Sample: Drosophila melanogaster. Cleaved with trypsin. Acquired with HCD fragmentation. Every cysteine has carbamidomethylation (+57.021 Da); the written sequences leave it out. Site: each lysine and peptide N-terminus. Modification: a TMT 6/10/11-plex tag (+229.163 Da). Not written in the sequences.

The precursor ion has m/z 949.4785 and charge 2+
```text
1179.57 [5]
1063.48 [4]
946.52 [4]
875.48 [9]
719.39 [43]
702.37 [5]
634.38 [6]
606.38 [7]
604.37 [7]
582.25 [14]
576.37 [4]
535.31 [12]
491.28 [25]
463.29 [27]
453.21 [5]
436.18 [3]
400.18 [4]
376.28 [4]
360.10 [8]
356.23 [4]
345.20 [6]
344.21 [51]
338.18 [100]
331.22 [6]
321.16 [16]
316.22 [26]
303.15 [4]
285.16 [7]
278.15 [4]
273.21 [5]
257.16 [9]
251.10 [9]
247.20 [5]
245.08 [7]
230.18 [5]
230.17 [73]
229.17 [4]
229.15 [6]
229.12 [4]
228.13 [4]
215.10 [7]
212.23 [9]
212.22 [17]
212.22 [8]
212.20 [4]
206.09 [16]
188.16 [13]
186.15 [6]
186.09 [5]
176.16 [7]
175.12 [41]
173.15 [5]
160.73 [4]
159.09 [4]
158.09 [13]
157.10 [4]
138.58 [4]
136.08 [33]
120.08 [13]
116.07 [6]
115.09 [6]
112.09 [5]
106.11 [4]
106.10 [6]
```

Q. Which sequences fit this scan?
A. NFIDVGAGVVDEDYR
Probability correct: 99%

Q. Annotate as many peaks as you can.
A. 175.12 [y(1)]; 338.18 [y(2)]; 453.21 [y(3)]; 582.25 [y(4)]; 1179.57 [y(11)]; 344.21 [b(1)]; 491.28 [b(2)]; 604.37 [b(3)]; 719.39 [b(4)]; 875.48 [b(6)]; 946.52 [b(7)]; 158.09 [y(1)-NH3]; 321.16 [y(2)-NH3]; 436.18 [y(3)-NH3]; 1063.48 [y(10)-NH3]; 702.37 [b(4)-NH3]; 316.22 [a(1)]; 463.29 [a(2)]; 576.37 [a(3)]; 157.10 [int(VG)]; 186.09 [int(GAG)]; 215.10 [int(DV)]; 228.13 [int(VGA)]; 229.12 [int(ID)]; 245.08 [int(DE)]; 285.16 [int(VGAG)]; 360.10 [int(DED)]; 112.09 [immonium R-NH3]; 120.08 [immonium F]; 136.08 [immonium Y]; 230.17 [whole tag]

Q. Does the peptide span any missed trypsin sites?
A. None.

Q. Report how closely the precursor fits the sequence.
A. A theoretical m/z of 949.4783 puts the error at +0.2 ppm.

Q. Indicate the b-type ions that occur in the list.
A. b1, b2, b3, b4, b6 and b7.